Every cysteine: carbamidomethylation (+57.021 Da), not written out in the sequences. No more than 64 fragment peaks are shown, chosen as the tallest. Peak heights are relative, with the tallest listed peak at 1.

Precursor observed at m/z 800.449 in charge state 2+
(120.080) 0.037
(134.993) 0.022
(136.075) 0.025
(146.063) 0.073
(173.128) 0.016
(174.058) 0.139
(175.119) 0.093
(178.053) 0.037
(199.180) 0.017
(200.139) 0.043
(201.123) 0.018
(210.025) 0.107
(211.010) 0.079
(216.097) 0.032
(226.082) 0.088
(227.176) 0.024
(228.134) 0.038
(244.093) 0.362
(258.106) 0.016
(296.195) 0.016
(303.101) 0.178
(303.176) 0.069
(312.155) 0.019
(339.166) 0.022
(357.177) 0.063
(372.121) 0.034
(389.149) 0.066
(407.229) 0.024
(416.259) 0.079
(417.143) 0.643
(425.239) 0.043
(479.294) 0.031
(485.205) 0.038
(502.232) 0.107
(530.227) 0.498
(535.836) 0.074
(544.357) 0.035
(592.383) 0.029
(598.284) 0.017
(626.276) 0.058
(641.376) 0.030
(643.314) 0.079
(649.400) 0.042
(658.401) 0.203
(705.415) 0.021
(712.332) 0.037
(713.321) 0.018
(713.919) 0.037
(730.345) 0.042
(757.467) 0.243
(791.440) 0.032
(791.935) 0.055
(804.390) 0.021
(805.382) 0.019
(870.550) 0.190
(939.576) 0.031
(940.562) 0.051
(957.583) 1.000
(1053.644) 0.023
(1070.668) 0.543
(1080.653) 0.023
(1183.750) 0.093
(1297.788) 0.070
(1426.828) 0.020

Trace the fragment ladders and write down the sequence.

Precursor m/z 800.449, charge 2+, neutral mass 1598.883 Da.

For the y series, read from the C-terminus and start from water plus a proton (19.018):
y1 175.119: +156.101 = R
y2 303.176: +128.057 = Q
y3 416.259: +113.083 = L/I
y4 544.357: +128.098 = K
y5 658.401: +114.044 = N
y6 757.467: +99.066 = V
y7 870.550: +113.083 = L/I
y8 957.583: +87.033 = S
y9 1070.668: +113.085 = L/I
y10 1183.750: +113.082 = L/I
y11 1297.788: +114.038 = N
y12 1426.828: +129.040 = E
Final y -> MH+: 173.06 = M with the terminal +42.01

b ladder from the N-terminus, baseline proton = 1.007:
b1 174.058: +173.051 = M with the terminal +42.01
b2 303.101: +129.043 = E
b3 417.143: +114.042 = N
b4 530.227: +113.084 = L/I
b5 643.314: +113.087 = L/I
b6 730.345: +87.031 = S

The matched peptide reads [Acetyl]-MENLISLVNKIQR and has a calculated mass of 1598.881 Da. The ladders do not distinguish L from I.

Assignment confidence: high
Fragment ions: 146.06 = a1; 173.13 = int IS-CO; 174.06 = b1; 175.12 = y1; 199.18 = int LI-CO; 200.14 = int NL-CO; 201.12 = int IS; 216.10 = int EN-CO; 226.08 = int EN-H2O; 227.18 = int LI; 228.13 = int NL; 244.09 = int EN; 303.10 = b2; 303.18 = y2; 339.17 = int ENL-H2O; 357.18 = int ENL; 389.15 = a3; 416.26 = y3; 417.14 = b3; 479.29 = y8^2; 502.23 = a4; 530.23 = b4; 535.84 = y9^2; 544.36 = y4; 592.38 = y10^2; 641.38 = y5-NH3; 643.31 = b5; 649.40 = y11^2; 658.40 = y5; 705.42 = y12-NH3^2; 712.33 = b6-H2O; 713.32 = b6-NH3; 713.92 = y12^2; 730.35 = b6; 757.47 = y6; 791.44 = p-H2O^2; 791.94 = p-NH3^2; 870.55 = y7; 939.58 = y8-H2O; 940.56 = y8-NH3; 957.58 = y8; 1053.64 = y9-NH3; 1070.67 = y9; 1183.75 = y10; 1297.79 = y11; 1426.83 = y12